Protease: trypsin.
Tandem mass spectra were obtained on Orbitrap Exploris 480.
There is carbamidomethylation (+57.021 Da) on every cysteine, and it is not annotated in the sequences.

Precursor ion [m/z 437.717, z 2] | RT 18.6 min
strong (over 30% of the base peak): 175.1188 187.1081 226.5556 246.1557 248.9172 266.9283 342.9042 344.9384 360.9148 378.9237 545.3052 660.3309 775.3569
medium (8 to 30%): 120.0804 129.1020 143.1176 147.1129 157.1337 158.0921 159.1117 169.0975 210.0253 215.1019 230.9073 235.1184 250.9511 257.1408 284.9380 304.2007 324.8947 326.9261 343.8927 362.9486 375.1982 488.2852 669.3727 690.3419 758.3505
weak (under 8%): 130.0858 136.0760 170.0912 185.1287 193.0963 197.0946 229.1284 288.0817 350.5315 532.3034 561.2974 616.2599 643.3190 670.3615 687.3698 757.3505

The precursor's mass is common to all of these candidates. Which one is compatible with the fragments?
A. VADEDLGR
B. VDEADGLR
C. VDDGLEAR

C (VDDGLEAR). b and y ions with a match: 2 for A, 4 for B and 8 for C.

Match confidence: confident, 99%
Fragment annotation: y(1)+ at 175.12, y(2)+ at 246.16, y(3)+ at 375.20, y(4)+ at 488.29, y(5)+ at 545.31, y(6)+ at 660.33, y(7)+ at 775.36, b(2)+ at 215.10, y(1)-NH3+ at 158.09, y(2)-NH3+ at 229.13, y(7)-H2O+ at 757.35, b(2)-H2O+ at 197.09, a(2)+ at 187.11, internal-DDG at 288.08